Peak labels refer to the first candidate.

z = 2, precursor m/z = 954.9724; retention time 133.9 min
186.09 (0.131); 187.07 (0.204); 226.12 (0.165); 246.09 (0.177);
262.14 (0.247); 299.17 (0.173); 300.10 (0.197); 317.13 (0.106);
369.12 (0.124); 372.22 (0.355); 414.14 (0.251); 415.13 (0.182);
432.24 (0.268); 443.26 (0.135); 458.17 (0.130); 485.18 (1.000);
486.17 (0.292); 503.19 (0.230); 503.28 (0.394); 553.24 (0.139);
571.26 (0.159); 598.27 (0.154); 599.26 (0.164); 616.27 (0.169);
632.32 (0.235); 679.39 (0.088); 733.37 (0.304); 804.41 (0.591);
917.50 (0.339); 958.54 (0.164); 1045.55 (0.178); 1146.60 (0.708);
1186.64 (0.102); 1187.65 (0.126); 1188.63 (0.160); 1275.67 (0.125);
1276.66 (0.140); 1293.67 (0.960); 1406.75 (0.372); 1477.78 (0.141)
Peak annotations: int. NA (186.09) | b2 (187.07) | int. MN (246.09) | y2 (262.14) | int. NAL (299.17) | b3-H2O (300.10) | int. MNA (317.13) | b4-H2O (414.14) | b4-NH3 (415.13) | y4 (432.24) | b5-H2O (485.18) | b5 (503.19) | y5 (503.28) | b6-H2O (598.27) | b6 (616.27) | y6 (632.32) | y7 (733.37) | y8 (804.41) | y9 (917.50) | y10 (1045.55) | y11 (1146.60) | y12 (1293.67) | y13 (1406.75) | y14 (1477.78)
Likeliest peptide: EGMNALFTQIATEAGIDK
ID confidence: 99%
Alternative assignments: none
PTMs: none | Elemental formula: C82H133N21O29S | Calculated mass: 1907.9299 Da | Bond coverage: 13 of 17 | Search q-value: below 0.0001 | Species: Ruegeria pomeroyi
Likely interfering peptide: VLGHPLPETLEIGAMLETPSLAFAPQK (3+, m/z 953.84): y3 (372.22) | y4 (443.26) | y9 (958.54) | b11 (1186.64) | y11 (1188.63)

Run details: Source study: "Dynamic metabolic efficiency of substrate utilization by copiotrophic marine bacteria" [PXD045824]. Species in the dataset: Alteromonas macleodii and Ruegeria pomeroyi DSS-3. Experimental condition: strain: DSS-3; material: cells; medium: acetate. The digest was prepared with trypsin. Instrument: Orbitrap Fusion.